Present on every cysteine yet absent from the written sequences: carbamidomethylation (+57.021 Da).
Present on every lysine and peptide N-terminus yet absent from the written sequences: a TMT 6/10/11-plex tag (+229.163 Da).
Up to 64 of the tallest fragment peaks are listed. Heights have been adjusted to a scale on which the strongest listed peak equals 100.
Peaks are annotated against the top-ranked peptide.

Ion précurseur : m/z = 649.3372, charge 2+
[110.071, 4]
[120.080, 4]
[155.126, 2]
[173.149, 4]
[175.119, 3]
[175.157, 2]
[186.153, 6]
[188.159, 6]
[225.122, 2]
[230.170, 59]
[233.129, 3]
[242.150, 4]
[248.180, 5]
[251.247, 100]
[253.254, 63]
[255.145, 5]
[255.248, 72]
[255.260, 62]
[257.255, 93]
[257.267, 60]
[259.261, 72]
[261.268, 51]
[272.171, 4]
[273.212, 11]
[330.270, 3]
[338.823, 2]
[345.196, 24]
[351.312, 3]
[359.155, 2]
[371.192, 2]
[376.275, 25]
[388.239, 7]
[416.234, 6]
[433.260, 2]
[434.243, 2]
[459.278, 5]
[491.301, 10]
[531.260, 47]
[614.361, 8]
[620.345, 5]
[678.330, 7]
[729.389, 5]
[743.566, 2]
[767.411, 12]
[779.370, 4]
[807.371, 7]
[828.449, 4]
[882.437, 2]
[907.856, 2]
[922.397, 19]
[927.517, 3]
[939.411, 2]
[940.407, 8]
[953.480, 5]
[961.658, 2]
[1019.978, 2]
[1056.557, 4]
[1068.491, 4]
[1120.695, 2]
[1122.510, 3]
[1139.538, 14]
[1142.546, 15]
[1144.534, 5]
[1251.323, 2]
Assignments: 376.275 [y1 +K], 491.301 [y2 +D], 620.345 [y3 +E], 767.411 [y4 +F], 882.437 [y5 +D], 953.480 [y6 +A], 345.196 [b1 +D], 416.234 [b2 +A], 531.260 [b3 +D], 678.330 [b4 +F], 807.371 [b5 +E], 922.397 [b6 +D], 388.239 [a2], 120.080 [Imm-F], 230.170 [whole tag]
Candidate: DADFEDK
Confidence: very strong, 99%
Molecular formula: C51[13C]8H90N10[15N]2O20
Precursor mass error: -0.4 ppm
Measured neutral mass: 1296.660 Da
Stretches of unproven order: none

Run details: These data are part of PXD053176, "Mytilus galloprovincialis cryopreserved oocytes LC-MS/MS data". Biological source: Mytilus galloprovincialis. Conditions of this sample: material: oocytes; multiplexed conditions: seawater control, DMSO 1.5 M, ethylene glycol 1.5 M, each cryoprotectant with flash freezing or monitored slow freezing; fraction: 1. The enzyme used for digestion was trypsin. Instrument used: LTQ Orbitrap Elite.